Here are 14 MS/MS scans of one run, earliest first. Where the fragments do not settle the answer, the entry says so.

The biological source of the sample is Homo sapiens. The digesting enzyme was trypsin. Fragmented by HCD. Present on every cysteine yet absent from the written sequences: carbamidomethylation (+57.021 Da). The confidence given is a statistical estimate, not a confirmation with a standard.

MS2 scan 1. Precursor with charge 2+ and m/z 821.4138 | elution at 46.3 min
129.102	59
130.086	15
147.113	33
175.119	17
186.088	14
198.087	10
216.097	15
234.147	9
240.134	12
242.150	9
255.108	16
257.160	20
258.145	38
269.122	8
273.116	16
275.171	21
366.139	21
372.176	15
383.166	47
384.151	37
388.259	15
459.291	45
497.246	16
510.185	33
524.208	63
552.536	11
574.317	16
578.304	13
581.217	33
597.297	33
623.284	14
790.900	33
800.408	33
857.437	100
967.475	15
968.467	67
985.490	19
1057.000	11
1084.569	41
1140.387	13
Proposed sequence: QGSQR(+0.98)VQGPEDALQK
P(correct): 99%
Molecular formula: C67H112N22O26
Residues the ladder does not order: Q1-G2, Q4-R5, P9-E10
Marked peaks:
- y8, 857.437
- y9-17, 968.467
- y1-18, 129.102
- b4-18, 383.166
- y4, 459.291
- y10, 1084.569
- y2-17, 258.145
- b4-17, 384.151
- y1, 147.113
- y7, 800.408
- y2, 275.171
- y2-18, 257.160
- y9, 985.490
- b3, 273.116
- b3-18, 255.108
- y5, 574.317
- y1-17, 130.086
- y3, 388.259
- y9-18, 967.475
- SQ internal, 216.097
- b2, 186.088
- SQ-18 internal, 198.087
- LQ internal, 242.150

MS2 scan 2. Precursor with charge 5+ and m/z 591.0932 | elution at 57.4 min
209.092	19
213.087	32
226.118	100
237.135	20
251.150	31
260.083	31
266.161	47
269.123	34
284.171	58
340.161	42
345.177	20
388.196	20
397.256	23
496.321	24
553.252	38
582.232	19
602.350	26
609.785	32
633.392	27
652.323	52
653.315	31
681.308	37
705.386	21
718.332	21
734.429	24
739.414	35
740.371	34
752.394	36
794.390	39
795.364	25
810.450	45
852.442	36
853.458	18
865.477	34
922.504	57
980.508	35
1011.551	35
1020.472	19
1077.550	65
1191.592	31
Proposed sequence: VPGNFHVSTHSATAQPQNPDMTHVIHK via the M+1 peak
P(correct): 85%
Molecular formula: C128H196N40O39S
Residues the ladder does not order: V1-H6, V7-Q17, H26-K27
Marked peaks:
- y9, 1077.550
- y2, 284.171
- b6, 652.323
- y2-18, 266.161
- PQN internal, 340.161
- PGNFH internal, 553.252
- y8, 980.508
- y7, 865.477
- PGN internal, 269.123
- y10, 1191.592
- y5, 633.392
- y4, 496.321
- y6, 734.429
- y3, 397.256
- PDMTH internal, 582.232

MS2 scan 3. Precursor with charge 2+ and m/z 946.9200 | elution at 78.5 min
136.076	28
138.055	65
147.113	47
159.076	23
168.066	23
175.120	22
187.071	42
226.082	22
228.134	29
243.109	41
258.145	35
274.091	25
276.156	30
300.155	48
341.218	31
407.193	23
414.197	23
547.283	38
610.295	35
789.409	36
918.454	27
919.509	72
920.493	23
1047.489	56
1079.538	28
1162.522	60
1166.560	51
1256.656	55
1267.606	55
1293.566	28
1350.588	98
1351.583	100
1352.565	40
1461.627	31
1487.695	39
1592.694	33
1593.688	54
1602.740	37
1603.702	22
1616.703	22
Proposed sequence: DAINQGMDEELERDEK via the M+1 peak
P(correct): 90%
Molecular formula: C75H122N22O33S
Residues the ladder does not order: D1-A2, L11-E12, R13-D14
Marked peaks:
- y11+i, 1351.583
- y11, 1350.588
- y9, 1162.522
- y8, 1047.489
- y13+i, 1593.688
- b3, 300.155
- y1, 147.113
- b2, 187.071
- NQ internal, 243.109
- y4, 547.283
- y6, 789.409
- y2-18, 258.145
- y13, 1592.694
- y12-17, 1461.627
- y2, 276.156
- IN internal, 228.134
- y10, 1293.566
- y7, 918.454
- b4, 414.197
- a2, 159.076
- b14, 1616.703

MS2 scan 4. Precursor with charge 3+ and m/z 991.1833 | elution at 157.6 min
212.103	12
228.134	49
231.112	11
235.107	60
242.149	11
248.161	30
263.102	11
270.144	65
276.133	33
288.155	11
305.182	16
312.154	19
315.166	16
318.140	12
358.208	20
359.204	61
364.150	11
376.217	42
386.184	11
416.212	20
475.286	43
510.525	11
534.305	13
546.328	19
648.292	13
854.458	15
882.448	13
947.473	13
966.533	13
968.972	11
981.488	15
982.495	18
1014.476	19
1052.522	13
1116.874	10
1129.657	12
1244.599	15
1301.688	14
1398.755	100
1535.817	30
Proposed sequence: TSVQFQNFSPTVVHPGDLQTQLAVQTK via the M+1 peak
P(correct): 90%
Molecular formula: C132H208N36O42
Residues the ladder does not order: T1-V3, F5-S9, P10-V13, G16-D17, L18-L22, T26-K27
Marked peaks:
- y13, 1398.755
- b3-18, 270.144
- FS internal, 235.107
- VQ internal, 228.134
- y4, 475.286
- y3, 376.217
- QF internal, 276.133
- y2, 248.161
- y14, 1535.817
- b4, 416.212
- y3-18, 358.208
- y5, 546.328
- SVQ internal, 315.166
- y12, 1301.688
- y18^2, 966.533
- PTVVH internal, 534.305
- y10, 1129.657
- b3, 288.155
- LQ internal, 242.149
- b18-18^2, 968.972

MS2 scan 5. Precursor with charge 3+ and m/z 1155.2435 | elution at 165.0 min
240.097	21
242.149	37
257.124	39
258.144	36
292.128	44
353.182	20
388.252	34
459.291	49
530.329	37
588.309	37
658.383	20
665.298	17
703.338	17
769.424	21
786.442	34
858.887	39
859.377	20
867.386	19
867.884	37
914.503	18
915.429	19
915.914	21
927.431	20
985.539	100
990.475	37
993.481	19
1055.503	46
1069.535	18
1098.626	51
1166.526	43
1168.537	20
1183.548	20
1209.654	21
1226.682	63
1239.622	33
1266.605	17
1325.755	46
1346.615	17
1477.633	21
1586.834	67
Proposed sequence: QLQEQHYQQYMQQLYQVQLAQQQAALQK via the M+1 peak
P(correct): 80%
Marked peaks:
- y9, 985.539
- y11, 1226.682
- y10, 1098.626
- y4, 459.291
- y12, 1325.755
- YQ internal, 292.128
- b9-17, 1166.526
- QQ internal, 257.124
- b2, 242.149
- b13^2+i, 867.884
- y5, 530.329
- y2-17, 258.144
- y7, 786.442
- y3, 388.252
- y7-17, 769.424
- b11, 1477.633
- y11-17, 1209.654
- b7, 927.431
- b3-17, 353.182
- y6, 658.383
- b9, 1183.548
- b13^2, 867.386
- y8, 914.503
- b10, 1346.615
- b10-17^2, 665.298
- b20-17^2, 1266.605

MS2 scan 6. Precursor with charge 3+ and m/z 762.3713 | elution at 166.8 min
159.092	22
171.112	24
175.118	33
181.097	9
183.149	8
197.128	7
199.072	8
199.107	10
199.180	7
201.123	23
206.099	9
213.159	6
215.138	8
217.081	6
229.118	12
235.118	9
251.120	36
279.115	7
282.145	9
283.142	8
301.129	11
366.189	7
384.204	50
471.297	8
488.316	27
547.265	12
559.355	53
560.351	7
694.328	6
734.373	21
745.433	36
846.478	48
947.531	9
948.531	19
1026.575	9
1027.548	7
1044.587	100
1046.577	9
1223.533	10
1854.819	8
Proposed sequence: VFHYFESNSEPTTWASIIR via the M+1 peak
P(correct): 85%
Other contenders: VFHYFESN(+0.98)SEPTTWASIIR (prob. 5%)
Either deamidation, or the instrument picked a heavier isotope.
Molecular formula: C106H150N26O31
Residues the ladder does not order: V1-H3, E6-E10, S16-I18
Marked peaks, taking the likeliest candidate:
- y9, 1044.587
- y5, 559.355
- b3, 384.204
- y7, 846.478
- y6, 745.433
- y1, 175.118
- y4, 488.316
- PT-28 internal, 171.112
- SI internal, 201.123
- immonium W, 159.092
- y8+i, 948.531
- b4, 547.265
- HY internal, 301.129
- PT internal, 199.107
- PT-18 internal, 181.097
- y8, 947.531
- y9-18, 1026.575
- y4-17, 471.297
- ES-18 internal, 199.072
- b3-18, 366.189
- y9-17, 1027.548
- b5, 694.328
- ES internal, 217.081

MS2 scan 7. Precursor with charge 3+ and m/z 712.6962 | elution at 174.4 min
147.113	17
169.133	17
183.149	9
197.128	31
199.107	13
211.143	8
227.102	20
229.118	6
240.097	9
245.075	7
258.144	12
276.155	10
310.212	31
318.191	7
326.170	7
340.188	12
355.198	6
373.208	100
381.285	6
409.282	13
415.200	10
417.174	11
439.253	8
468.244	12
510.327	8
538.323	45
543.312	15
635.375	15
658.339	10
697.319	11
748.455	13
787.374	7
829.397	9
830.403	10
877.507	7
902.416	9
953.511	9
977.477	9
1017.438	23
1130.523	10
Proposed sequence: PVIVEPLEQLDDEDGLPEK via the M+1 peak
P(correct): 90%
Molecular formula: C94H151N21O35
Residues the ladder does not order: P1-V2, G15-L16
Marked peaks:
- y3, 373.208
- b5, 538.323
- b3, 310.212
- b2, 197.128
- y9, 1017.438
- EP internal, 227.102
- y1, 147.113
- a2, 169.133
- b6, 635.375
- y5, 543.312
- b7, 748.455
- b4, 409.282
- EP-28 internal, 199.107
- EPL internal, 340.188
- y2-18, 258.144
- PLEQ internal, 468.244
- y2, 276.155
- y10, 1130.523
- y6, 658.339
- y8, 902.416
- PL-28 internal, 183.149
- PL internal, 211.143
- IVEP internal, 439.253
- a5, 510.327
- y7, 787.374
- b8, 877.507
- VEP internal, 326.170
- DE internal, 245.075
- y3-18, 355.198
- VE internal, 229.118
- a4, 381.285

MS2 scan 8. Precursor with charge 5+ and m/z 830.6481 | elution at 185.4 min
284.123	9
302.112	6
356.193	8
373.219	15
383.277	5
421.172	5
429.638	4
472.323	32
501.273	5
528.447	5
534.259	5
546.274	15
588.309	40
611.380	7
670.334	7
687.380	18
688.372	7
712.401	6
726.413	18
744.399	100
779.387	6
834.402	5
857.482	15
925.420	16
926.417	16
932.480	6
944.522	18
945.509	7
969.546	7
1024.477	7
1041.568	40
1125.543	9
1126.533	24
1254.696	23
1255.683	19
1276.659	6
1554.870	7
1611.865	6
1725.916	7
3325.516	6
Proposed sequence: RLIEVDKDWVPDAAGTSLYVRPVLIGNEPSLGVSQPTR via the M+1 peak
P(correct): 85%
Molecular formula: C185H299N51O57
Residues the ladder does not order: R1-I3, E4-V5, K7-D8, W9-V10, P11-E28, P36-R38
Marked peaks:
- y7, 744.399
- y10, 1041.568
- y5, 588.309
- b10, 1254.696
- b6, 726.413
- y9, 944.522
- y6, 687.380
- y3, 373.219
- y8, 857.482
- PDA internal, 284.123
- y3-17, 356.193
- b8, 969.546
- b5, 611.380
- DW internal, 302.112
- y4, 501.273
- b3, 383.277

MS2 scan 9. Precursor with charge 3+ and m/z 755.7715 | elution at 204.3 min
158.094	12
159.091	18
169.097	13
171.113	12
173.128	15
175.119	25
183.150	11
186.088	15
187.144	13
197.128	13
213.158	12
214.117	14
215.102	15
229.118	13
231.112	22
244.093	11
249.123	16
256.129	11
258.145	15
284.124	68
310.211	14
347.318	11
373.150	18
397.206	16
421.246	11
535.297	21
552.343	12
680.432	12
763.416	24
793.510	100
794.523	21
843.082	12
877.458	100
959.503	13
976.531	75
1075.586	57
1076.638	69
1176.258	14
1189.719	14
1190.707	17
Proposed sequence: KLEPVLLPGEIVVNEVNFVR via the M+1 peak
P(correct): 90%
Molecular formula: C105H174N26O29
Residues the ladder does not order: K1-L6, P8-E10, E15-V16, N17-V19
Marked peaks:
- y7, 877.458
- b7, 793.510
- y8, 976.531
- b10, 1076.638
- PGE internal, 284.124
- y9, 1075.586
- y1, 175.119
- y6, 763.416
- y4, 535.297
- LPGE internal, 397.206
- b11, 1189.719
- PVL internal, 310.211
- VN internal, 214.117
- PV internal, 197.128
- y8-17, 959.503
- EV internal, 229.118
- VL internal, 213.158
- b6, 680.432
- y1-17, 158.094
- NE internal, 244.093

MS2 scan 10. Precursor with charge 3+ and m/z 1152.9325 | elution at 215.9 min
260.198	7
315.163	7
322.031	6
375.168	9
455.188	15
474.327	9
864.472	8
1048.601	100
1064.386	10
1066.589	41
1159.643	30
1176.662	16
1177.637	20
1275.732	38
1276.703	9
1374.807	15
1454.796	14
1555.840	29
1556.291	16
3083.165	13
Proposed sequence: KLVQTYSVFPNQDEMSDVVVQPYNSLLTLK via the M+1 peak
P(correct): 60%
Marked peaks:
- y9, 1048.601
- b9, 1066.589
- y11, 1275.732
- y10-17, 1159.643
- y10, 1176.662
- PNQD internal, 455.188
- y12, 1374.807
- y4, 474.327
- PYN internal, 375.168
- y2, 260.198
- NSL internal, 315.163

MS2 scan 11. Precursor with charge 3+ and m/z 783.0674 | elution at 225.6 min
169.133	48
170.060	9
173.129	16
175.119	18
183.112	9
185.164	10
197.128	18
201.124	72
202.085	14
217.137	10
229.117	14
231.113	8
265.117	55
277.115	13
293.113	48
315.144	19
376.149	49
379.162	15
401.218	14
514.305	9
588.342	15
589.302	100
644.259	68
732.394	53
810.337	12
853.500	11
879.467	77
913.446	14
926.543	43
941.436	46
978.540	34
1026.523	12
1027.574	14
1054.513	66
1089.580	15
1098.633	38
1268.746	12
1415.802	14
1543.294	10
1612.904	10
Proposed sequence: NREEDPSLLWQVFGSATGLAR via the M+1 peak
P(correct): 90%
Molecular formula: C103H160N30O33
Residues the ladder does not order: N1-E4, P6-L8, W10-Q11, G14-S15, A16-A20
Marked peaks:
- y9, 879.467
- SL internal, 201.124
- b5, 644.259
- b9, 1054.513
- b4^2, 265.117
- y8, 732.394
- b8, 941.436
- y10, 978.540
- WQ internal, 315.144
- y1, 175.119
- SL-28 internal, 173.129
- y11-17, 1089.580
- y6, 588.342
- b7-18, 810.337
- a9, 1026.523
- SL-18 internal, 183.112

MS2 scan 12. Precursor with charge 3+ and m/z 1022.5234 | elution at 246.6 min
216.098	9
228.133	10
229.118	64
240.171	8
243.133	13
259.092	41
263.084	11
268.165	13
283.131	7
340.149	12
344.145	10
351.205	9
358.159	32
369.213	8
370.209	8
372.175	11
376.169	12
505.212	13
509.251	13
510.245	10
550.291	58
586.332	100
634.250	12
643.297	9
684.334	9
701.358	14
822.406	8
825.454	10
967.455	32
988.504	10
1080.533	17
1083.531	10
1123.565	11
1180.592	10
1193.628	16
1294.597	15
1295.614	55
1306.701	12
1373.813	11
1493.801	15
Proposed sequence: VEEVEDAISQTSQTLQLLIEHDPVSQR via the M+1 peak
P(correct): 90%
Molecular formula: C130H214N36O49
Residues the ladder does not order: V1-E2, V4-Q16, E20-H21, P23-R27
Marked peaks:
- y5, 586.332
- b2, 229.118
- EE internal, 259.092
- b3, 358.159
- y8, 967.455
- y9, 1080.533
- y10, 1193.628
- y6, 701.358
- IE internal, 243.133
- b3-18, 340.149
- y11, 1306.701
- VED internal, 344.145
- SQ internal, 216.098
- y6-17, 684.334

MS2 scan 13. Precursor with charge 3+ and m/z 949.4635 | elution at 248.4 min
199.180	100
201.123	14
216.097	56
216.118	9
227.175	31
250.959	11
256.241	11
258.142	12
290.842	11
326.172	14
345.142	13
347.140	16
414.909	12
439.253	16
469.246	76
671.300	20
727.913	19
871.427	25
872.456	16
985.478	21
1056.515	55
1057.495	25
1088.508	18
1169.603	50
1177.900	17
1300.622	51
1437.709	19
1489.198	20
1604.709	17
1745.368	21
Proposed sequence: LLTNMTVTNEYQHMLANSISDFFR via the M+1 peak
P(correct): 90%
Molecular formula: C125H193N33O39S2
Residues the ladder does not order: T3-Q12, S18-R24
Marked peaks:
- a2, 199.180
- TN internal, 216.097
- y9, 1056.515
- y11, 1300.622
- y10, 1169.603
- b2, 227.175
- y7, 871.427
- y8, 985.478
- y12, 1437.709
- TNM internal, 347.140
- TV internal, 201.123
- TNE internal, 345.142

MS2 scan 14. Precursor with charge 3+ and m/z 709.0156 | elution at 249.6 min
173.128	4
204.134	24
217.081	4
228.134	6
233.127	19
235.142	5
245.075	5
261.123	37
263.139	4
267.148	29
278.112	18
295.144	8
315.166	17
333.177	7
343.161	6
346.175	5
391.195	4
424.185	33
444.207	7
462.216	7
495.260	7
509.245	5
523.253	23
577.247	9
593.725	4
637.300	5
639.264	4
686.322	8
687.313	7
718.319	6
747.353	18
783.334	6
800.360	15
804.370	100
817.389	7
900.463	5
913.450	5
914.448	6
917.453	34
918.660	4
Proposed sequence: FFPYYVYNIIGGLDEEGK via the M+1 peak
P(correct): 90%
Molecular formula: C103H142N20O29
Residues the ladder does not order: P3-Y5, Y7-I9, G12-L13, G17-K18
Marked peaks:
- y8, 804.370
- PY internal, 261.123
- y9, 917.453
- PYY internal, 424.185
- a2, 267.148
- y2, 204.134
- PYYV internal, 523.253
- PY-28 internal, 233.127
- YN internal, 278.112
- y7, 747.353
- y3-18, 315.166
- PYYVYN internal, 800.360
- y5, 577.247
- b2, 295.144
- y4-18, 444.207
- y4, 462.216
- y3, 333.177
- b6, 817.389
- GGLD internal, 343.161
- NI internal, 228.134
- b5, 718.319
- YV-28 internal, 235.142
- DE internal, 245.075
- YV internal, 263.139
- DE-28 internal, 217.081
- YNI internal, 391.195